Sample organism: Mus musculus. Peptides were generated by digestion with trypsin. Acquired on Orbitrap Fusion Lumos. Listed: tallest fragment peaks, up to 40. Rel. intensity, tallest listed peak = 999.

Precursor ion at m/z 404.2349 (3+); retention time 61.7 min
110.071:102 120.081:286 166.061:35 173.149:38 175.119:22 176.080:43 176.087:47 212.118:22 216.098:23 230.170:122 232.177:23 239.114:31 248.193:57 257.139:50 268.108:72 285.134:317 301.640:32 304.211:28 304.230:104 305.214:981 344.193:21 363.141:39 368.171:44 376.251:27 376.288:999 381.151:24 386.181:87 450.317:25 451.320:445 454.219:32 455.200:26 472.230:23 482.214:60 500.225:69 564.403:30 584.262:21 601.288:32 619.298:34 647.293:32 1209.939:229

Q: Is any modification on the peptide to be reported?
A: Yes. Present: a TMTpro tag on K7.

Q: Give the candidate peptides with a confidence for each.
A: FHTNFLK[TMTpro] [very strong, 99%]

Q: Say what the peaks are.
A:
y1 +K[TMTpro]	451.320
y2 +L	564.403
b2 +FH	285.134
b3 +T	386.181
b4 +N	500.225
b5 +F	647.293
b3-H2O	368.171
b4-H2O	482.214
a2	257.139
a4	472.230
a5	619.298
Imm-H	110.071
Imm-F	120.081
tag ion	305.214